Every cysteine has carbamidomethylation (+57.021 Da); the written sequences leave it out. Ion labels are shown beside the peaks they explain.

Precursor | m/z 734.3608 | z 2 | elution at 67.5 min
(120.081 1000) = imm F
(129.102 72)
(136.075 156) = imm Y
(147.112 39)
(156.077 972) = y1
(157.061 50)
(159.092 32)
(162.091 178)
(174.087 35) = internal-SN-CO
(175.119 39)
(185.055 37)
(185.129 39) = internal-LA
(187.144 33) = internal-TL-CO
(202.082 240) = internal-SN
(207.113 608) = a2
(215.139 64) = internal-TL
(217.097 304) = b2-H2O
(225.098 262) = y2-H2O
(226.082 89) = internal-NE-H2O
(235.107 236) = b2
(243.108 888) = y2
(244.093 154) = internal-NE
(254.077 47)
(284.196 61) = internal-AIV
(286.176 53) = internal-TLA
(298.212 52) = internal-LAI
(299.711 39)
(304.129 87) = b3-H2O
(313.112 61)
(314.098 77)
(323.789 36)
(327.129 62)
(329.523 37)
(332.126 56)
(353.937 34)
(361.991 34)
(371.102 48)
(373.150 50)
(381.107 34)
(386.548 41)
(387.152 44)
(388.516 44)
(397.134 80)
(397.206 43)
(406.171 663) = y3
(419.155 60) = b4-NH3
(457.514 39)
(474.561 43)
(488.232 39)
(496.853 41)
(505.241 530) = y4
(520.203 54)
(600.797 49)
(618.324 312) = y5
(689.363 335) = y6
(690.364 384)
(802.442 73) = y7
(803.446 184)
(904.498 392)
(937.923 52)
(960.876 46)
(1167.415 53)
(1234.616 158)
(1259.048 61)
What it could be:
1. FSSNETLAIVYSH 99%
Modified residues: none | Theoretical neutral mass: 1466.7042 Da | Intensity explained: 72% | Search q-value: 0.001 | Protein: Dolichyl-diphosphooligosaccharide--protein glycosyltransferase subunit 1 (OST1, P41543) | Species: Saccharomyces cerevisiae | Peptide ends: one end was not made by the enzyme

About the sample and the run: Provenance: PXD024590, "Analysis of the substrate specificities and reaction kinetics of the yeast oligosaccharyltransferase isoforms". The material is from Saccharomyces cerevisiae. The study compares the two isoforms of the yeast oligosaccharyltransferase complex, containing either Ost3p or Ost6p, purified from engineered strains that express only one isoform. Mass spectrometry of the purified complexes measured glycosylation site occupancy (after EndoH treatment) and site-specific glycan profiles on the complex glycoproteins Stt3p, Wbp1p and Ost1p. Kinetic assays with synthetic peptides and lipid-linked oligosaccharides were done separately by UPLC. Recorded for this sample: strain: BY4742 derivative; material: purified oligosaccharyltransferase complex; genotype: OST3 complex only (ost6 deletion, OST3 overexpression, OST4-1D4 tag); extract: tryptic peptides, EndoH deglycosylated. Protease: trypsin. Recorded with HCD fragmentation (instrument: Q Exactive).